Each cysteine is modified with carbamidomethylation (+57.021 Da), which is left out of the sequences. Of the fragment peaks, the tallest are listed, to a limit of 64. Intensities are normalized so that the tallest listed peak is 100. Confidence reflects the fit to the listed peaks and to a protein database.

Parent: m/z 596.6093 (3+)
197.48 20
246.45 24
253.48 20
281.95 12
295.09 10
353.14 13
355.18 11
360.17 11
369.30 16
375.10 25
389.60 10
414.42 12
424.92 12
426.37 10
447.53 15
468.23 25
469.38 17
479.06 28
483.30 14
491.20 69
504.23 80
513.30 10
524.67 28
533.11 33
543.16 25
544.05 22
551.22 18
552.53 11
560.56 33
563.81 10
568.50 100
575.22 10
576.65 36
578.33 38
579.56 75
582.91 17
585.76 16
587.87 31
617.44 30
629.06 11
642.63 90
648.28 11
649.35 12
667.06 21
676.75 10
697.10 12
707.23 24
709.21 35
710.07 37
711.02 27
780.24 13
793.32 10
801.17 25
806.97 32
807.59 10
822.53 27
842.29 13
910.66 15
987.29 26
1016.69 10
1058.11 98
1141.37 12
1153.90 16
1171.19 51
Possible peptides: {"SGYSNAEYDALIEEAR": "99%"}
PTMs: none
Calculated mass: 1786.8010 Da
Bonds covered: 9 of 15
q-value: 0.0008
Organism: Trichococcus patagoniensis
Measured neutral mass: 1786.806 Da
Assignments: y3 (375.10), b5-H2O (491.20), y4 (504.23), y5 (617.44), b12++ (642.63), y12++ (697.10), b13++ (707.23), b7 (709.21), y7 (801.17), b15++ (807.59), y14++ (822.53), b9 (987.29), b10 (1058.11), b11 (1171.19)

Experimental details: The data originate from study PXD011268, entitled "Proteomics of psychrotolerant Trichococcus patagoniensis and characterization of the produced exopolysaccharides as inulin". The sample was taken from Trichococcus patagoniensis. Sample details: strain: DSM 18806T; material: cells; treatment: growth at 30 °C; extract: French press lysate, in-gel tryptic digest; fraction: gel slice a. Enzymatic digestion was performed using trypsin. The fragmentation method was CID, and the measurements were made on LTQ Orbitrap. Fragment tolerance: 0.5 m/z.